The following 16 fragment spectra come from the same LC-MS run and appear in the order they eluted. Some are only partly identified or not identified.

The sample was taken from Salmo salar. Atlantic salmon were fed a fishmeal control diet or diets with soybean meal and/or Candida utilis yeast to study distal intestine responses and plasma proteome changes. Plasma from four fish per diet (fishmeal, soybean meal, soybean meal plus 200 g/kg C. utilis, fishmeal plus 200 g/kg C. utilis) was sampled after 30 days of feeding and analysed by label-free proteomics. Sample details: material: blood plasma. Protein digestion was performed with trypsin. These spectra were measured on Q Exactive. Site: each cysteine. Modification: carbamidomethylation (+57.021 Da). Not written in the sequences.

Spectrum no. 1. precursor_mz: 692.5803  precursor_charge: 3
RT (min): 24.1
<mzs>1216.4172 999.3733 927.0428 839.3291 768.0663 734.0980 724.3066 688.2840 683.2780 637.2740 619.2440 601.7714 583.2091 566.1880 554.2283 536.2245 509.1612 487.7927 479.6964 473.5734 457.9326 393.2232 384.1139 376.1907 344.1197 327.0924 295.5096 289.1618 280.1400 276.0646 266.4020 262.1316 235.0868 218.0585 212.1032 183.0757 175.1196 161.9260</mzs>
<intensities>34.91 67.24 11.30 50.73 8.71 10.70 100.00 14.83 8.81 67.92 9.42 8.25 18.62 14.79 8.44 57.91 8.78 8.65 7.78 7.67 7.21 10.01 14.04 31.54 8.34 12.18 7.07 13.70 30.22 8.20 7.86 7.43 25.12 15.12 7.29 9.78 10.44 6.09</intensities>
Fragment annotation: 175.1196 is y1 | 289.1618 is y2 | 376.1907 is y3 | 536.2245 is y4 | 637.2740 is y5 | 724.3066 is y6 | 839.3291 is y7 | 999.3733 is y8 | 1216.4172 is y10 | 183.0757 is b2-H2O | 583.2091 is b7-H2O | 218.0585 is int(CG) | 276.0646 is int(CD) | 344.1197 is int(GGND)
Candidate: EAGGNDGVCGCCDSTCSNR
Probability correct: 99%
Close rivals: -
Error: -0.3 ppm | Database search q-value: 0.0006 | Neutral mass: 2074.719 Da | Order not shown by the fragments: E1-C9, G10-C11

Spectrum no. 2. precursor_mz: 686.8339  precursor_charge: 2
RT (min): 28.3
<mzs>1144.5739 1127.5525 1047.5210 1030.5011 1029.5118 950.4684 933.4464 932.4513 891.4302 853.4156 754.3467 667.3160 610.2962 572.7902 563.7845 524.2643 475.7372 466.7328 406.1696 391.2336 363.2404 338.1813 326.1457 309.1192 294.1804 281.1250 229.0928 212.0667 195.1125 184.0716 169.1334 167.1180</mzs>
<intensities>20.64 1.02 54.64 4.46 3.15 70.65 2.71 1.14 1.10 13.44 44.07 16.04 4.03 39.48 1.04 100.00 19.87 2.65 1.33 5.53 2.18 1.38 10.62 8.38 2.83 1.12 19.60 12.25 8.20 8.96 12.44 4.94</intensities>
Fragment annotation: 338.1813 is y2 | 610.2962 is y5 | 667.3160 is y6 | 754.3467 is y7 | 853.4156 is y8 | 950.4684 is y9 | 475.7372 is y9^2+ | 1047.5210 is y10 | 524.2643 is y10^2+ | 1144.5739 is y11 | 572.7902 is y11^2+ | 229.0928 is b2 | 326.1457 is b3 | 932.4513 is y9-H2O | 933.4464 is y9-NH3 | 466.7328 is y9-H2O^2+ | 1029.5118 is y10-H2O | 1030.5011 is y10-NH3 | 1127.5525 is y11-NH3 | 563.7845 is y11-H2O^2+ | 212.0667 is b2-NH3 | 309.1192 is b3-NH3 | 406.1696 is b4-NH3 | 167.1180 is int(PP-CO) | 195.1125 is int(PP) | 294.1804 is int(PPV) | 391.2336 is int(PPPV)
Candidate: NNPPPVSGGSQYR
Probability correct: 99%
Close rivals: -
Error: +0.1 ppm | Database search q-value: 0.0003 | Neutral mass: 1371.653 Da | Order not shown by the fragments: G9-Q11, Y12-R13

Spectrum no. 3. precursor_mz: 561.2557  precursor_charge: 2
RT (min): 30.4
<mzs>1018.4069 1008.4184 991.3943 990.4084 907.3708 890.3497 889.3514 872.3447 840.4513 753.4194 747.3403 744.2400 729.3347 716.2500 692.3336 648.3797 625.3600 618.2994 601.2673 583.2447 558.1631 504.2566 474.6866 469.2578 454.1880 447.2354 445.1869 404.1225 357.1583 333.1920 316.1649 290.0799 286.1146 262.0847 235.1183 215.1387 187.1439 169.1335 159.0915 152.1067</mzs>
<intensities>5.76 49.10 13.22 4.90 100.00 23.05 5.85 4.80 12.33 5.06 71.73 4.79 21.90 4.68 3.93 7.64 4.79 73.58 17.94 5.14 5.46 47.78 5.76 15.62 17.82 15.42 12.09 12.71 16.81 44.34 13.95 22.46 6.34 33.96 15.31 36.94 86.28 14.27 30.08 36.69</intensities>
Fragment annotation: 333.1920 is y2 | 447.2354 is y3 | 504.2566 is y4 | 618.2994 is y5 | 747.3403 is y6 | 907.3708 is y7 | 454.1880 is y7^2+ | 1008.4184 is y8 | 215.1387 is b2 | 316.1649 is y2-NH3 | 601.2673 is y5-NH3 | 729.3347 is y6-H2O | 890.3497 is y7-NH3 | 445.1869 is y7-H2O^2+ | 990.4084 is y8-H2O | 991.3943 is y8-NH3 | 357.1583 is b3-H2O | 187.1439 is a2 | 262.0847 is int(TC) | 286.1146 is int(NGN) | 290.0799 is int(CE) | 404.1225 is int(CEN) | 159.0915 is imm W
Candidate: LTCENGNWK
Probability correct: 99%
Close rivals: -
Error: -0.3 ppm | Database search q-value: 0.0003 | Neutral mass: 1120.497 Da | Order not shown by the fragments: W8-K9

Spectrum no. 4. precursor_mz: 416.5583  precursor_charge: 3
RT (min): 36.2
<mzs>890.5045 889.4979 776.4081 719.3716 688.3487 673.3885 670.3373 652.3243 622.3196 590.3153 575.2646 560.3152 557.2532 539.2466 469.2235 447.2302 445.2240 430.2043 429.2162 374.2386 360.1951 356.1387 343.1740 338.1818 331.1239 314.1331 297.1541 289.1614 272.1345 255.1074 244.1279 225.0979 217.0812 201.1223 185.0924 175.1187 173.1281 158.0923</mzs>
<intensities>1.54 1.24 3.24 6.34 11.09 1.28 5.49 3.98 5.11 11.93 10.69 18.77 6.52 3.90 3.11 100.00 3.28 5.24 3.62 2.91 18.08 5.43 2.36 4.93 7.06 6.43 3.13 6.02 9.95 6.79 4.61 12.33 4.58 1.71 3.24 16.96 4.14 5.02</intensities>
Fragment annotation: 175.1187 is y1 | 289.1614 is y2 | 360.1951 is y3 | 447.2302 is y4 | 560.3152 is y5 | 673.3885 is y6 | 244.1279 is b2 | 575.2646 is b5 | 688.3487 is b6 | 158.0923 is y1-NH3 | 272.1345 is y2-NH3 | 343.1740 is y3-NH3 | 429.2162 is y4-H2O | 430.2043 is y4-NH3 | 557.2532 is b5-H2O | 670.3373 is b6-H2O | 173.1281 is int(IS-CO) | 201.1223 is int(IS) | 445.2240 is int(TTEL)
Candidate: DKTTELISANR
Probability correct: 99%
Close rivals: -
Error: +1.1 ppm | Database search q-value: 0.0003 | Neutral mass: 1246.653 Da | Order not shown by the fragments: D1-K2, T3-E5

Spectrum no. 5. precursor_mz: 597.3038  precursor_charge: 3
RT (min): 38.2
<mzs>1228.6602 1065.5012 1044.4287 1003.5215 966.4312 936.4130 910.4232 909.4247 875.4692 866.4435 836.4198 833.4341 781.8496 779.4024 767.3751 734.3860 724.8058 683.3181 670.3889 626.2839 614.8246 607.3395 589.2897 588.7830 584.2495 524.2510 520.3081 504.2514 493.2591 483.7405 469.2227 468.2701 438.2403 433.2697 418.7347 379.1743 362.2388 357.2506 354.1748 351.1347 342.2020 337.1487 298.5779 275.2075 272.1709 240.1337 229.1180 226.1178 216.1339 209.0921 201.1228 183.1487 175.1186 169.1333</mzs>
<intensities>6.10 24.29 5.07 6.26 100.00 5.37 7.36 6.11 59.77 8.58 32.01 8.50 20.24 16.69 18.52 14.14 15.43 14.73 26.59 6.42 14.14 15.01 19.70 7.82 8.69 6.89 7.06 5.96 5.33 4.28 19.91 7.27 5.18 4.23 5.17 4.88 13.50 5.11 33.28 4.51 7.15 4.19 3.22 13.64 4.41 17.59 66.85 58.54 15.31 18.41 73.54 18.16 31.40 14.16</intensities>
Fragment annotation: 175.1186 is y1 | 272.1709 is y2 | 875.4692 is y7 | 438.2403 is y7^2+ | 1003.5215 is y8 | 614.8246 is y10^2+ | 209.0921 is b2 | 493.2591 is y8-H2O^2+
Candidate: [-17.0265]-QPPQQPQQPSYQKPR
Probability correct: 90%
Close rivals: -
Error: -0.6 ppm | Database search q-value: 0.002 | Neutral mass: 1788.890 Da | Order not shown by the fragments: Q1-P2, P3-Q5, P6-Q7, P9-K13

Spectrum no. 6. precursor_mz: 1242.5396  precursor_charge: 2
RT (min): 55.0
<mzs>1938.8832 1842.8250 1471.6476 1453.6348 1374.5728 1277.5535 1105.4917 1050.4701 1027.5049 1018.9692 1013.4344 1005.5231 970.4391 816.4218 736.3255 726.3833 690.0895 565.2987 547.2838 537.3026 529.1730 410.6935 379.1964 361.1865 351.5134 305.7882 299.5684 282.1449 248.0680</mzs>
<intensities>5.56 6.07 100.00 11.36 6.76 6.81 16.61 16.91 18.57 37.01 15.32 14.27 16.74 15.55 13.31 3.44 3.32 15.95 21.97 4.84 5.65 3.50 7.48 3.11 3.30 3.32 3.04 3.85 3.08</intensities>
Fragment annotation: 816.4218 is y8 | 1105.4917 is y10 | 1277.5535 is y12 | 1471.6476 is y14 | 736.3255 is y14^2+ | 1938.8832 is y19 | 248.0680 is b2 | 1013.4344 is b10 | 1453.6348 is y14-H2O | 529.1730 is b5-NH3 | 282.1449 is int(PPS) | 379.1964 is int(PPPS) | 565.2987 is int(PPPSSV)
Candidate: SCSNPPPSSVPPGDECPGLGSETR
Probability correct: 90%
Close rivals: -
Error: -1.9 ppm | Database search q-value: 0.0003 | Neutral mass: 2483.065 Da | Order not shown by the fragments: S1-C2, S3-P5, P6-V10, G13-D14, E15-C16, P17-R24

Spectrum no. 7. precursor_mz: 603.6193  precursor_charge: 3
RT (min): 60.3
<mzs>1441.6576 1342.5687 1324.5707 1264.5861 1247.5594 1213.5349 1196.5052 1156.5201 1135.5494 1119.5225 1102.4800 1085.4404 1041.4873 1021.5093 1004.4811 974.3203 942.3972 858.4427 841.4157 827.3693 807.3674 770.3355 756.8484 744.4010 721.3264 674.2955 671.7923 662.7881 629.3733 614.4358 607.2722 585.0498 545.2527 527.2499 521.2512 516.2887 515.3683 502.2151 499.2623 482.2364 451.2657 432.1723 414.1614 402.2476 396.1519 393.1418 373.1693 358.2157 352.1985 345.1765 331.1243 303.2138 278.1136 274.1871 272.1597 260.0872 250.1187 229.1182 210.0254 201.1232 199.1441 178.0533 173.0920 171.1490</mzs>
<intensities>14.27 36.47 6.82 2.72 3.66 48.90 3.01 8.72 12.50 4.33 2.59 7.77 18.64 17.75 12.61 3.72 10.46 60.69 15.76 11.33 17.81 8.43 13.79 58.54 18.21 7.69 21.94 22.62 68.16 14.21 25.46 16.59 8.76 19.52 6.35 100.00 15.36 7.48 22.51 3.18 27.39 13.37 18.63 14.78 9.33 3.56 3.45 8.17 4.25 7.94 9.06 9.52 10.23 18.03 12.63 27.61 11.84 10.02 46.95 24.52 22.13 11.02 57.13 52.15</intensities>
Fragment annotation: 274.1871 is y2 | 402.2476 is y3 | 516.2887 is y4 | 629.3733 is y5 | 744.4010 is y6 | 858.4427 is y7 | 1021.5093 is y8 | 1135.5494 is y9 | 1264.5861 is y10 | 173.0920 is b2 | 432.1723 is b5 | 545.2527 is b6 | 674.2955 is b7 | 499.2623 is y4-NH3 | 841.4157 is y7-NH3 | 1004.4811 is y8-NH3 | 1247.5594 is y10-NH3 | 414.1614 is b5-H2O | 527.2499 is b6-H2O | 770.3355 is b8-H2O | 201.1232 is int(DI-CO) | 229.1182 is int(DI) | 250.1187 is int(NY-CO) | 260.0872 is int(SGD) | 278.1136 is int(NY) | 331.1243 is int(ASGD) | 373.1693 is int(SGDI) | 393.1418 is int(YND)
Candidate: TASGDIENYNDINQVR
Probability correct: 99%
Close rivals: -
Error: +1.3 ppm | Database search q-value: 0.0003 | Neutral mass: 1807.836 Da | Order not shown by the fragments: T1-A2, S3-D5, V15-R16

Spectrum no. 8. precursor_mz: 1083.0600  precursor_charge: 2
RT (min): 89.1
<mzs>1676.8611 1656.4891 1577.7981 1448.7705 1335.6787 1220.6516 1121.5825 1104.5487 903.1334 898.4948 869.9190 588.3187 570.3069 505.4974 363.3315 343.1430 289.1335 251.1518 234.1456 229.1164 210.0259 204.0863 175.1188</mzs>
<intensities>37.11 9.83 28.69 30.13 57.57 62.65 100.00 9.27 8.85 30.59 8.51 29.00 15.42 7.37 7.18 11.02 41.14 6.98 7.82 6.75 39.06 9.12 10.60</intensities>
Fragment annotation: 175.1188 is y1 | 1121.5825 is y9 | 1220.6516 is y10 | 1335.6787 is y11 | 1448.7705 is y12 | 1577.7981 is y13 | 1676.8611 is y14 | 588.3187 is b5 | 1104.5487 is y9-NH3 | 343.1430 is b3-H2O | 570.3069 is b5-H2O | 289.1335 is int(CK)
Candidate: VTCKVEIDVPQTCSFILR
Probability correct: 90%
Close rivals: -
Error: +1.6 ppm | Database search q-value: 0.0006 | Neutral mass: 2164.105 Da | Order not shown by the fragments: V1-K4, P10-L17

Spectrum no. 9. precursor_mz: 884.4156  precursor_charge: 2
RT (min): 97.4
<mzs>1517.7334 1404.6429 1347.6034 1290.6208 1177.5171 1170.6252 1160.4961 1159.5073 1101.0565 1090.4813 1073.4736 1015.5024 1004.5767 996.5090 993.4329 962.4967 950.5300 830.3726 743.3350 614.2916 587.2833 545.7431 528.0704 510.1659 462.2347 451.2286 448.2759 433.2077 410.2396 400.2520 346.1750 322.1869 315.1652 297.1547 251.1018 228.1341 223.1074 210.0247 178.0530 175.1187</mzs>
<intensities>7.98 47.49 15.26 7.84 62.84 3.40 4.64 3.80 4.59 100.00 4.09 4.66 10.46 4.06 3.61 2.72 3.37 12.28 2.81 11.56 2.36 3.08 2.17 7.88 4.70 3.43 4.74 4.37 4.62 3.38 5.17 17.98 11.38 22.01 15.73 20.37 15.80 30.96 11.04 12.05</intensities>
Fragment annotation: 175.1187 is y1 | 322.1869 is y2 | 451.2286 is y3 | 614.2916 is y4 | 743.3350 is y5 | 830.3726 is y6 | 993.4329 is y7 | 1090.4813 is y8 | 545.7431 is y8^2+ | 1177.5171 is y9 | 1404.6429 is y12 | 1517.7334 is y13 | 251.1018 is b2 | 1159.5073 is y9-H2O | 1160.4961 is y9-NH3 | 346.1750 is b3-H2O | 223.1074 is a2 | 228.1341 is int(IGG) | 315.1652 is int(SIGG)
Candidate: YSIGGLSPYSEYEFR
Probability correct: 99%
Close rivals: -
Error: +0.8 ppm | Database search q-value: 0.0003 | Neutral mass: 1766.817 Da | Order not shown by the fragments: Y1-S2, G4-L6

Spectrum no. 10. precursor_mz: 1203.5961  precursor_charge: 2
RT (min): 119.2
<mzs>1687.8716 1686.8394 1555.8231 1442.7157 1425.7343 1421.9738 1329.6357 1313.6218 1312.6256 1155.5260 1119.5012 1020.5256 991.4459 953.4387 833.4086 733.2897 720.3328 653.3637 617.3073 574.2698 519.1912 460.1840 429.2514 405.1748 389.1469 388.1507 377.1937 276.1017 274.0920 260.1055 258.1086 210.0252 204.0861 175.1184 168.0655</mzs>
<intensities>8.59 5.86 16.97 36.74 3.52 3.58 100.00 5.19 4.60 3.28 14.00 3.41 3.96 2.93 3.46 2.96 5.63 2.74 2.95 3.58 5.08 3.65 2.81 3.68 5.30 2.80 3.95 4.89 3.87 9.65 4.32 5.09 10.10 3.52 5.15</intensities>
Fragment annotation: 175.1184 is y1 | 377.1937 is y3 | 991.4459 is y8 | 1119.5012 is y10 | 1329.6357 is y12 | 1442.7157 is y13 | 1555.8231 is y14 | 1686.8394 is y15 | 720.3328 is b6 | 1312.6256 is y12-NH3 | 258.1086 is int(QE) | 260.1055 is int(MQ) | 389.1469 is int(MQE) | 405.1748 is int(QEF) | 460.1840 is int(AMQE) | 1313.6218 is y12-NH3 M+1
Candidate: LAMQEFMILPIGASNFHEAMR
Probability correct: 90%
Close rivals: -
Error: +3.4 ppm | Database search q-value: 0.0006 | Neutral mass: 2405.178 Da | Order not shown by the fragments: L1-F6, P10-I11, G12-A13, S14-E18, A19-M20

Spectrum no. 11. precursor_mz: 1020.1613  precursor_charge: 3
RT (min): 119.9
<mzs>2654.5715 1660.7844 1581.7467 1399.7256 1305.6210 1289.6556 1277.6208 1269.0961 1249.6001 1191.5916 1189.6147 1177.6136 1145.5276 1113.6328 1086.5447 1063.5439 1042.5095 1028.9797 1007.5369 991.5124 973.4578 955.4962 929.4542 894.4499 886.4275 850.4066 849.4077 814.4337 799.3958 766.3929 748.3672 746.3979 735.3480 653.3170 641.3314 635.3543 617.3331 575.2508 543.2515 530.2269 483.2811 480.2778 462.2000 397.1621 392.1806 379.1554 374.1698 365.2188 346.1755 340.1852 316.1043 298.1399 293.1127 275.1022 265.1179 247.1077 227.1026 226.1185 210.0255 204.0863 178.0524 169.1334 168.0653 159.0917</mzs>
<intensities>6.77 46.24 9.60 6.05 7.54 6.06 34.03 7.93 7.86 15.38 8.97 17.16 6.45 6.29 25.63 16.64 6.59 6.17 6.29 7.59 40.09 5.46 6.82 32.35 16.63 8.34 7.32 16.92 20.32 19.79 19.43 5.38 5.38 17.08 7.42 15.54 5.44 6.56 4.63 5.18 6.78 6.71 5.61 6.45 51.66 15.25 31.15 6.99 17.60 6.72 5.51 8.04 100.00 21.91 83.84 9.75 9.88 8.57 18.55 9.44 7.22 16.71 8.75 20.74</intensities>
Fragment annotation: 365.2188 is y3 | 641.3314 is y5 | 799.3958 is y7 | 886.4275 is y8 | 973.4578 is y9 | 1086.5447 is y10 | 1249.6001 is y11 | 1660.7844 is y15 | 1028.9797 is y18^2+ | 1277.6208 is y23^2+ | 293.1127 is b2 | 392.1806 is b3 | 1269.0961 is y23-NH3^2+ | 275.1022 is b2-H2O | 374.1698 is b3-H2O | 265.1179 is a2 | 226.1185 is int(QP) | 227.1026 is int(PE) | 298.1399 is int(PEA) | 397.1621 is int(HMQ) | 635.3543 is int(PSLSIH)
Candidate: EYVLPSLSIHMQPEANYISSGTFEAFK
Probability correct: 90%
Close rivals: -
Error: -5.7 ppm | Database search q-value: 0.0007 | Neutral mass: 3057.462 Da | Order not shown by the fragments: E1-Y2, P5-I9, H10-Q12, P13-N16, G21-T22, F23-E24, A25-K27

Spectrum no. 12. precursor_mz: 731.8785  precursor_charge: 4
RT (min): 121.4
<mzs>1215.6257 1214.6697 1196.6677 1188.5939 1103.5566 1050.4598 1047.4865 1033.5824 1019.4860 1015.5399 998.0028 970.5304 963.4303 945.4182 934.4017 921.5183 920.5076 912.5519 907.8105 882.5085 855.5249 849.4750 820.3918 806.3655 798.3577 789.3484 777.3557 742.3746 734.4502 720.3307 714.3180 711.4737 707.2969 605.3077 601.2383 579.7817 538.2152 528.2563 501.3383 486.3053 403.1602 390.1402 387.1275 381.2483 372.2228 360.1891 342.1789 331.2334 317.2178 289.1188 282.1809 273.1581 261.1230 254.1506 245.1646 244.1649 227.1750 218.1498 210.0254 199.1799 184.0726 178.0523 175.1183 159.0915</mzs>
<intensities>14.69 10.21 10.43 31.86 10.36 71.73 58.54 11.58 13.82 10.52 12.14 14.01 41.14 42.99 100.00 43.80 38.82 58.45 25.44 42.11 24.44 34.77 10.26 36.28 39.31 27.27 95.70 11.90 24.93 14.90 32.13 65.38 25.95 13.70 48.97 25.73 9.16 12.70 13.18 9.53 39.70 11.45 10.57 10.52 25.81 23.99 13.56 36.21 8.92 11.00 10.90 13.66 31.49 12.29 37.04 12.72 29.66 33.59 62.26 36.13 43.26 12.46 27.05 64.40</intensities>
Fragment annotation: 218.1498 is y2 | 331.2334 is y3 | 501.3383 is y5 | 711.4737 is y7 | 855.5249 is y9 | 912.5519 is y10 | 1214.6697 is y13 | 707.2969 is b6 | 806.3655 is b7 | 1196.6677 is y13-H2O
Candidate: FSETQNVILIETDGYSNTGGSPLAVLAK
Probability correct: 90%
Close rivals: -
Error: +1.2 ppm | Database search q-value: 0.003 | Neutral mass: 2923.485 Da | Order not shown by the fragments: F1-N6, I8-Y15, S16-T18, G20-S21, P22-L23, A24-V25, A27-K28

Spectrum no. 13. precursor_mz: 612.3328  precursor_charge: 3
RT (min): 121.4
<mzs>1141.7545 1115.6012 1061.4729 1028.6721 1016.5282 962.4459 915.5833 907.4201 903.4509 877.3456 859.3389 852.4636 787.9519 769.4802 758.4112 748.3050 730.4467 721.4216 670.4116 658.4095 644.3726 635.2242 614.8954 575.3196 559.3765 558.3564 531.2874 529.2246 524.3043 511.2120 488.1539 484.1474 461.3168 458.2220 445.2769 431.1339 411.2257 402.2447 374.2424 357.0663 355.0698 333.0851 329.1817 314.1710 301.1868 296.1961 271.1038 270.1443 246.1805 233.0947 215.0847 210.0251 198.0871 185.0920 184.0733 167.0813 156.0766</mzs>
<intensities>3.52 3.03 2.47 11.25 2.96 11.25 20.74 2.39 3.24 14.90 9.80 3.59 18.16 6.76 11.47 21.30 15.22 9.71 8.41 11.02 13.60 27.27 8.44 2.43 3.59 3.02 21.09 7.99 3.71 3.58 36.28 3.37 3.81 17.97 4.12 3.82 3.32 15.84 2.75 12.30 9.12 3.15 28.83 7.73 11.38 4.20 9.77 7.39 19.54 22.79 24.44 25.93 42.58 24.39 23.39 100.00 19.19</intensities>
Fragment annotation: 246.1805 is y2 | 559.3765 is y5 | 915.5833 is y8 | 1028.6721 is y9 | 1141.7545 is y10 | 614.8954 is y11^2+ | 658.4095 is y12^2+ | 730.4467 is y14^2+ | 787.9519 is y15^2+ | 769.4802 is y7-H2O | 721.4216 is y14-H2O^2+ | 233.0947 is a2
Candidate: EMDGSSSLIKDIVTLVK
Probability correct: 99%
Close rivals: -
Error: +0.4 ppm | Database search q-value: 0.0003 | Neutral mass: 1833.977 Da | Order not shown by the fragments: E1-M2, G4-S5, K10-I12, V13-L15, V16-K17

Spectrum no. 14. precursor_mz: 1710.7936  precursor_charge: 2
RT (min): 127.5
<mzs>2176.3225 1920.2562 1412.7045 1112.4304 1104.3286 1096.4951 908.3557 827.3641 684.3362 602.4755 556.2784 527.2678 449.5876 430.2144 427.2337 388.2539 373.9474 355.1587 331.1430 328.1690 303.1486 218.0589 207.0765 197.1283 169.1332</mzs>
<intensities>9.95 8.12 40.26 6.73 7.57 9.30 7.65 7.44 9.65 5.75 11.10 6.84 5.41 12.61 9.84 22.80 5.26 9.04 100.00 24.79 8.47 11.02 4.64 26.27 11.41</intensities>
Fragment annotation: 388.2539 is y4 | 1412.7045 is y14 | 218.0589 is b2 | 331.1430 is b3 | 430.2144 is b4 | 527.2678 is b5 | 303.1486 is a3 | 169.1332 is int(VP-CO) | 197.1283 is int(VP) | 328.1690 is int(PVM) | 355.1587 is int(APGE) | 427.2337 is int(VPVM) | 556.2784 is int(PVMVE) | 684.3362 is int(PVMVEQ)
Candidate: CGLVPVMVEQYDADLCSAPGEASSYYAVAVAK
Probability correct: 60%
Close rivals: -
Neutral mass: 3419.573 Da

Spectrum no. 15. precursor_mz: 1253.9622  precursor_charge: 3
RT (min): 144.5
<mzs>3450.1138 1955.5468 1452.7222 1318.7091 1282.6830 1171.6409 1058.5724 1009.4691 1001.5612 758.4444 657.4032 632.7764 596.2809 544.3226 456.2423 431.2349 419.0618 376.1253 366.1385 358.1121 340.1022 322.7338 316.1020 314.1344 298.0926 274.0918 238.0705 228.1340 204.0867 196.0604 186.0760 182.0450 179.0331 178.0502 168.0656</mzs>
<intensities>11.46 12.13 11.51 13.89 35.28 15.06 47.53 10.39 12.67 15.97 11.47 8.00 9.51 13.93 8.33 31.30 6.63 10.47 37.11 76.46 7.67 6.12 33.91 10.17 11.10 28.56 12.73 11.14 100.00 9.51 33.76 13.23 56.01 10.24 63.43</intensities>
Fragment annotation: 431.2349 is y3 | 544.3226 is y4 | 657.4032 is y5 | 758.4444 is y6 | 1001.5612 is y8 | 1058.5724 is y9 | 1171.6409 is y10 | 1318.7091 is y11 | 228.1340 is b2 | 456.2423 is int(PSASL)
Candidate: INPSASLSSPPLNGVVEVYCDQGGFLGGWTLIQQR
Probability correct: 90%
Close rivals: -
Error: -2.1 ppm | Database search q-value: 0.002 | Neutral mass: 3758.865 Da | Order not shown by the fragments: I1-N2, P3-G24, G28-W29, Q33-R35

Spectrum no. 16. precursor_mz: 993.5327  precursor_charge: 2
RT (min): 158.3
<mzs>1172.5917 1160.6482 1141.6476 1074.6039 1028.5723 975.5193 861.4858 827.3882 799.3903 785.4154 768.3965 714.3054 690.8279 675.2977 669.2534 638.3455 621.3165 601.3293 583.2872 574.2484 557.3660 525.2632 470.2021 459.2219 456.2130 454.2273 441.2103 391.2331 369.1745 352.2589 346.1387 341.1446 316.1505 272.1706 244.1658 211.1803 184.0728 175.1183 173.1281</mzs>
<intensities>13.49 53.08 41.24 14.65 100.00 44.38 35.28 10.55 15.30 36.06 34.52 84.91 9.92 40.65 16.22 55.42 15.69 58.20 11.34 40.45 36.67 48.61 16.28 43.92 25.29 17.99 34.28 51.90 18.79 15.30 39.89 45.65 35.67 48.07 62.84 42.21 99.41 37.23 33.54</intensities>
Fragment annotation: 244.1658 is y2 | 391.2331 is y3 | 1028.5723 is y9 | 1141.6476 is y10 | 346.1387 is b3 | 459.2219 is b4 | 574.2484 is b5 | 675.2977 is b6 | 441.2103 is b4-H2O | 714.3054 is b7-H2O | 827.3882 is b8-H2O | 316.1505 is int(SLD) | 341.1446 is int(PEN) | 454.2273 is int(LPEN) | 525.2632 is int(PENIA) | 638.3455 is int(PENIAI)
Candidate: [-17.0265]-QFSLDTGILPENIAIFPK
Probability correct: 90%
Close rivals: -
Error: -0.1 ppm | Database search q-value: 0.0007 | Neutral mass: 1985.051 Da | Order not shown by the fragments: Q1-S3, G7-I8, P10-I15, P17-K18